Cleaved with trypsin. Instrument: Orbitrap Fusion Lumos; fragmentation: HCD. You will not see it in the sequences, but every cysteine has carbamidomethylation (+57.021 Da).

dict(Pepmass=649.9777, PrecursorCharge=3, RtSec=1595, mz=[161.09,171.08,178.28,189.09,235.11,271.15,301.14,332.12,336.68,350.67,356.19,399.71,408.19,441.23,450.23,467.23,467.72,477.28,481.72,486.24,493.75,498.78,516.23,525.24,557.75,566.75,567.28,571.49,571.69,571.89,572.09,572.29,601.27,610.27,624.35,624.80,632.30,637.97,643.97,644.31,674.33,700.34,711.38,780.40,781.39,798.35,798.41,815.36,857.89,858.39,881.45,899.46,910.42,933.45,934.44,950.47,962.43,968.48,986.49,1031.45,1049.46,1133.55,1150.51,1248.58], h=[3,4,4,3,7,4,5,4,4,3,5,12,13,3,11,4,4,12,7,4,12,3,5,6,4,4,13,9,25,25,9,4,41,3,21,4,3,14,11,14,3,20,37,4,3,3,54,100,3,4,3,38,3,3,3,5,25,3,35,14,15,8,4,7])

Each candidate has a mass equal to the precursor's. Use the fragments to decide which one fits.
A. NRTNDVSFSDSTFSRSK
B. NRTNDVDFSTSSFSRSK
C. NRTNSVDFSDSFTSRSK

Final answer: B, NRTNDVDFSTSSFSRSK. Count the b and y ions that match: 14 for A, 29 for B and 7 for C.

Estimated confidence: 0.90
Runners-up: RNTNDVDFSTSSFSRSK, 0.05
Marked peaks, assuming the first:
161.09	internal ST-28
171.08	internal ST-18
189.09	internal ST
235.11	internal FS
271.15	b2
301.14	b5^2
350.67	b6^2
356.19	y6^2
399.71	y7^2
408.19	b7^2
441.23	y8-18^2
450.23	y8^2
477.28	y4
481.72	b8^2
486.24	b4
493.75	y9^2
516.23	b9-18^2
525.24	b9^2
566.75	b10-18^2
567.28	y10^2
601.27	b5
610.27	b11-18^2
624.35	y5
624.80	y11^2
643.97	precursor-18^3
644.31	precursor-17^3
674.33	y12^2
700.34	b6
711.38	y6
780.40	y7-18
781.39	y7-17
798.41	y7
815.36	b7
857.89	b15^2
858.39	b15^2 isotope
881.45	y8-18
899.46	y8
934.44	a8
962.43	b8
968.48	y9-18
986.49	y9
1031.45	b9-18
1049.46	b9
1133.55	y10
1150.51	b10
1248.58	y11